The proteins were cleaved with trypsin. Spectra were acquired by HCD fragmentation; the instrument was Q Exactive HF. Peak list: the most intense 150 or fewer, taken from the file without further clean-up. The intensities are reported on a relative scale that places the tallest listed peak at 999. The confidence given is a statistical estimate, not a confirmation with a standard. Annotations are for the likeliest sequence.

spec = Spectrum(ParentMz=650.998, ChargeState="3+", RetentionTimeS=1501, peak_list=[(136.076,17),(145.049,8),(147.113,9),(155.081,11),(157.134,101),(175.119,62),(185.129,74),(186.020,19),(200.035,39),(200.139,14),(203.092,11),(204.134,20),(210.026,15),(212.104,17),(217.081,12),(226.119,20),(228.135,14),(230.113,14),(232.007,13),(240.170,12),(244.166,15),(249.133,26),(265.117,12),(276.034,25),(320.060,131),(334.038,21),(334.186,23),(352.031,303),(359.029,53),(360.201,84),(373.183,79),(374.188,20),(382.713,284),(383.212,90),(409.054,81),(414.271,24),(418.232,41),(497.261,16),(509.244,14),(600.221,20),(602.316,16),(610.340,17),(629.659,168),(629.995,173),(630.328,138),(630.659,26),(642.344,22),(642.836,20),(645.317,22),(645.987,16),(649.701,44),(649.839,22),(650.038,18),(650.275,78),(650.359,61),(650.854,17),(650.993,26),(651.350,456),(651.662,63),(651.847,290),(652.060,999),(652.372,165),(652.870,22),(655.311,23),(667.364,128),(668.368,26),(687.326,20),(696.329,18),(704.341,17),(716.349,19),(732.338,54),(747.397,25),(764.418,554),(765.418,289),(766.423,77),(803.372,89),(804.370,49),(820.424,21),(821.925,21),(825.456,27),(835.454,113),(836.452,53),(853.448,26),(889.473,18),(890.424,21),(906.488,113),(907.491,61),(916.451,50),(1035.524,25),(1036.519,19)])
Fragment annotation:
y1	175.12
y3	360.20
y4	497.26
y4++	249.13
y5	610.34
y6	667.36
y6++	334.19
y7	764.42
y7++	382.71
y8	835.45
y8++	418.23
y9	906.49
y10	1035.52
b2	185.13
b7	803.37
b8	916.45
y7-NH3	747.40
y9-NH3	889.47
a2	157.13
precursor-NH3+++	645.32
int(PG)	155.08
int(NI-CO)	200.14
int(ES)	217.08
int(APG)	226.12
int(NI)	228.14
y7++ isotope	383.21
y6 isotope	668.37
y7 isotope	765.42
y7 2nd isotope	766.42
b7 isotope	804.37
y8 isotope	836.45
y9 isotope	907.49
y10 isotope	1036.52
Leading candidate: AIESKC(+57.02)NIEAAPGIHGQR
Match probability: 0.99
Also possible: none close
Molecular formula: C81H135N27O27S; Monoisotopic mass: 1949.9741 Da; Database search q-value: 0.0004; Neutral mass: 1949.972 Da; Order not shown by the fragments: A1-I2, E3-N7, G16-Q17